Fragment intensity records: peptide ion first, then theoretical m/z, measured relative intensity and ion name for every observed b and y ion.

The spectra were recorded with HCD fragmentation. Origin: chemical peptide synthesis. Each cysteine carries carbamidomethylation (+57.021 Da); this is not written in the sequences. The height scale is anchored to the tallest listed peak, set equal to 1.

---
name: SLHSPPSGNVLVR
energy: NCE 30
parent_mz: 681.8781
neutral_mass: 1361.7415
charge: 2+
peak_list:
  175.119: 0.040  # y(1)+
  338.182: 0.350  # b(3)+
  421.248: 0.010  # y(8)++
  425.214: 0.350  # b(4)+
  469.775: 0.220  # y(9)++
  581.820: 0.140  # y(11)++
  657.404: 0.010  # y(6)+
  744.436: 0.010  # y(7)+
  841.489: 0.120  # y(8)+
  938.542: 1.000  # y(9)+
  1025.574: 0.420  # y(10)+
  1162.633: 0.020  # y(11)+

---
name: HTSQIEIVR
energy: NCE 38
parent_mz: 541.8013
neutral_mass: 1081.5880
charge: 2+
peak_list:
  175.119: 0.510  # y(1)+
  239.114: 0.460  # b(2)+
  274.187: 0.060  # y(2)+
  387.271: 0.150  # y(3)+
  454.204: 0.040  # b(4)+
  516.314: 0.150  # y(4)+
  567.289: 0.040  # b(5)+
  629.398: 0.190  # y(5)+
  696.331: 0.070  # b(6)+
  757.457: 0.150  # y(6)+
  809.415: 0.050  # b(7)+
  844.489: 1.000  # y(7)+
  908.484: 0.020  # b(8)+
  945.536: 0.860  # y(8)+

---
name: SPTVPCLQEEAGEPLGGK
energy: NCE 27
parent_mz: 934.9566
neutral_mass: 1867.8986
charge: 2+
peak_list:
  185.092: 0.030  # b(2)+
  204.134: 0.010  # y(2)+
  261.156: 0.050  # y(3)+
  286.140: 0.180  # b(3)+
  385.208: 0.210  # b(4)+
  471.293: 0.180  # y(5)+
  600.335: 0.010  # y(6)+
  657.357: 0.050  # y(7)+
  728.394: 0.050  # y(8)+
  742.856: 0.560  # y(14)++
  755.376: 0.020  # b(7)+
  792.390: 0.070  # y(15)++
  857.436: 0.040  # y(9)+
  883.434: 0.020  # b(8)+
  891.441: 0.030  # y(17)++
  986.479: 0.050  # y(10)+
  1114.537: 0.050  # y(11)+
  1227.622: 0.040  # y(12)+
  1387.652: 0.040  # y(13)+
  1398.621: 0.040  # b(13)+
  1484.705: 1.000  # y(14)+
  1583.773: 0.020  # y(15)+
  1684.821: 0.010  # y(16)+

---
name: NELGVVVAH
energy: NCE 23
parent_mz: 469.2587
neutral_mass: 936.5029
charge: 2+
peak_list:
  156.077: 0.130  # y(1)+
  227.114: 0.120  # y(2)+
  244.093: 0.840  # b(2)+
  326.182: 0.110  # y(3)+
  347.716: 0.040  # y(7)++
  357.177: 0.400  # b(3)+
  412.237: 0.020  # y(8)++
  414.198: 0.080  # b(4)+
  425.251: 0.280  # y(4)+
  513.267: 0.060  # b(5)+
  524.319: 0.110  # y(5)+
  581.341: 1.000  # y(6)+
  612.335: 0.020  # b(6)+
  694.425: 0.990  # y(7)+
  823.467: 0.020  # y(8)+

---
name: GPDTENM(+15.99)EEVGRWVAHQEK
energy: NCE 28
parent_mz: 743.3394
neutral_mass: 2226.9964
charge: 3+
peak_list:
  147.113: 0.105  # y(1)+
  155.081: 0.407  # b(2)+
  270.108: 0.732  # b(3)+
  276.155: 0.081  # y(2)+
  371.156: 0.244  # b(4)+
  404.214: 0.128  # y(3)+
  500.199: 0.128  # b(5)+
  541.273: 0.151  # y(4)+
  555.794: 0.267  # y(9)++
  605.328: 0.209  # y(10)++
  612.310: 0.174  # y(5)+
  669.849: 0.198  # y(11)++
  734.371: 0.453  # y(12)++
  807.888: 0.267  # y(13)++
  864.910: 0.977  # y(14)++
  912.902: 0.070  # b(16)++
  929.431: 0.756  # y(15)++
  979.955: 1.000  # y(16)++
  1037.468: 0.988  # y(17)++

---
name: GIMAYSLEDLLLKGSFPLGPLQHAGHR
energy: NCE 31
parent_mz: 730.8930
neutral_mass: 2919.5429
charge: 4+
peak_list:
  171.113: 0.461  # b(2)+
  175.119: 0.169  # y(1)+
  289.151: 0.108  # y(5)++
  302.153: 0.754  # b(3)+
  312.178: 0.031  # y(2)+
  353.181: 0.015  # y(6)++
  369.199: 0.154  # y(3)+
  373.190: 0.338  # b(4)+
  394.888: 0.046  # y(11)+++
  440.236: 0.215  # y(4)+
  458.249: 0.431  # y(8)++
  486.760: 0.600  # y(9)++
  534.627: 0.015  # y(15)+++
  536.254: 0.077  # b(5)+
  543.302: 0.046  # y(10)++
  577.295: 0.308  # y(5)+
  591.828: 0.846  # y(11)++
  610.016: 0.046  # y(17)+++
  647.711: 0.077  # y(18)+++
  665.362: 0.200  # y(12)++
  686.053: 0.123  # y(19)+++
  705.354: 0.185  # y(6)+
  708.878: 0.062  # y(13)++
  729.067: 0.246  # y(20)+++
  737.389: 0.584  # y(14)++
  766.762: 0.354  # y(21)+++
  795.773: 0.954  # y(22)+++
  801.437: 0.477  # y(15)++
  818.438: 0.077  # y(7)+
  850.127: 1.000  # y(23)+++
  851.458: 0.108  # b(24)+++
  857.979: 0.415  # y(16)++
  873.806: 0.584  # y(24)+++
  914.521: 0.308  # y(17)++
  915.491: 0.461  # y(8)+
  917.486: 0.308  # y(25)+++
  918.484: 0.200  # b(17)++
  971.063: 0.123  # y(18)++
  972.512: 0.461  # y(9)+
  1028.576: 0.246  # y(19)++
  1085.596: 0.123  # y(10)+
  1093.097: 0.246  # y(20)++
  1149.640: 0.092  # y(21)++
  1182.649: 0.231  # y(11)+
  1193.156: 0.185  # y(22)++
  1274.687: 0.077  # y(23)++
  1473.771: 0.046  # y(14)+

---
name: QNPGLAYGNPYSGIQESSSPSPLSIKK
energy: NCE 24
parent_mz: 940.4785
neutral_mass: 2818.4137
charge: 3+
peak_list:
  147.113: 0.016  # y(1)+
  243.109: 0.459  # b(2)+
  275.208: 0.066  # y(2)+
  340.162: 0.033  # b(3)+
  397.183: 0.049  # b(4)+
  475.324: 0.049  # y(4)+
  478.792: 0.033  # y(9)++
  510.267: 0.082  # b(5)+
  581.304: 0.066  # b(6)+
  630.346: 0.033  # y(12)++
  685.461: 0.033  # y(6)+
  694.375: 0.049  # y(13)++
  744.367: 0.033  # b(7)+
  779.428: 0.033  # y(15)++
  822.944: 0.016  # y(16)++
  869.545: 0.115  # y(8)+
  915.432: 0.049  # b(9)+
  953.002: 0.377  # y(18)++
  956.578: 0.066  # y(9)+
  1010.023: 0.082  # y(19)++
  1038.534: 0.459  # y(20)++
  1043.609: 0.033  # y(10)+
  1120.066: 0.754  # y(21)++
  1130.642: 0.066  # y(11)+
  1155.584: 0.754  # y(22)++
  1175.548: 0.033  # b(11)+
  1212.126: 0.049  # y(23)++
  1240.637: 0.131  # y(24)++
  1259.684: 0.066  # y(12)+
  1289.163: 1.000  # y(25)++
  1387.743: 0.082  # y(13)+
  1557.848: 0.033  # y(15)+

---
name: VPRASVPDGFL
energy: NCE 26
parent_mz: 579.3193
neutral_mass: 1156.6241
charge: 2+
peak_list:
  132.102: 0.160  # y(1)+
  279.170: 0.190  # y(2)+
  336.192: 0.030  # y(3)+
  353.230: 0.010  # b(3)+
  354.214: 0.020  # b(7)++
  411.727: 0.030  # b(8)++
  424.267: 0.010  # b(4)+
  440.238: 0.240  # b(9)++
  511.299: 0.080  # b(5)+
  513.772: 0.320  # b(10)++
  529.785: 0.040  # y(10)++
  548.271: 0.520  # y(5)+
  610.367: 1.000  # b(6)+
  647.340: 0.020  # y(6)+
  822.447: 0.190  # b(8)+
  879.468: 0.850  # b(9)+
  961.510: 0.010  # y(9)+
  1026.537: 0.250  # b(10)+
  1058.563: 0.030  # y(10)+

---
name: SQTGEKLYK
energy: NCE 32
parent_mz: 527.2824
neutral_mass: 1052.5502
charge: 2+
peak_list:
  147.113: 0.230  # y(1)+
  216.098: 0.680  # b(2)+
  310.176: 0.150  # y(2)+
  317.146: 0.070  # b(3)+
  369.213: 0.010  # y(6)++
  419.737: 0.130  # y(7)++
  423.260: 0.100  # y(3)+
  483.766: 0.030  # y(8)++
  503.210: 0.030  # b(5)+
  551.355: 0.110  # y(4)+
  631.305: 0.020  # b(6)+
  680.398: 0.040  # y(5)+
  737.419: 0.370  # y(6)+
  744.389: 0.090  # b(7)+
  838.467: 1.000  # y(7)+
  907.452: 0.060  # b(8)+

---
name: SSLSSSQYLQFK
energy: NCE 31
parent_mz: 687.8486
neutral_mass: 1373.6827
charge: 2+
peak_list:
  147.113: 0.110  # y(1)+
  175.071: 0.280  # b(2)+
  288.155: 0.140  # b(3)+
  294.181: 0.340  # y(2)+
  375.187: 0.140  # b(4)+
  422.240: 0.320  # y(3)+
  457.243: 0.010  # y(7)++
  462.219: 0.020  # b(5)+
  535.324: 0.280  # y(4)+
  600.817: 0.010  # y(10)++
  698.387: 0.320  # y(5)+
  826.446: 0.160  # y(6)+
  840.373: 0.030  # b(8)+
  913.478: 0.460  # y(7)+
  953.457: 0.010  # b(9)+
  1000.510: 0.640  # y(8)+
  1087.542: 1.000  # y(9)+
  1200.626: 0.110  # y(10)+

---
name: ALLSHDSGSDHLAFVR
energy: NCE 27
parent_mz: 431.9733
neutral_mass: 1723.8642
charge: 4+
peak_list:
  175.119: 0.070  # y(1)+
  185.128: 0.180  # b(2)+
  274.187: 0.020  # y(2)+
  371.722: 0.110  # y(6)++
  421.256: 0.110  # y(3)+
  429.235: 0.020  # y(7)++
  447.550: 0.620  # y(12)+++
  472.751: 0.020  # y(8)++
  476.560: 0.630  # y(13)+++
  492.293: 0.460  # y(4)+
  501.262: 0.060  # y(9)++
  514.255: 1.000  # y(14)+++
  544.778: 0.140  # y(10)++
  551.950: 0.190  # y(15)+++
  560.755: 0.040  # b(11)++
  602.291: 0.330  # y(11)++
  605.377: 0.250  # y(5)+
  670.821: 0.160  # y(12)++
  714.337: 0.200  # y(13)++
  742.436: 0.030  # y(6)+
  770.879: 0.010  # y(14)++
  1088.548: 0.020  # y(10)+
  1203.575: 0.020  # y(11)+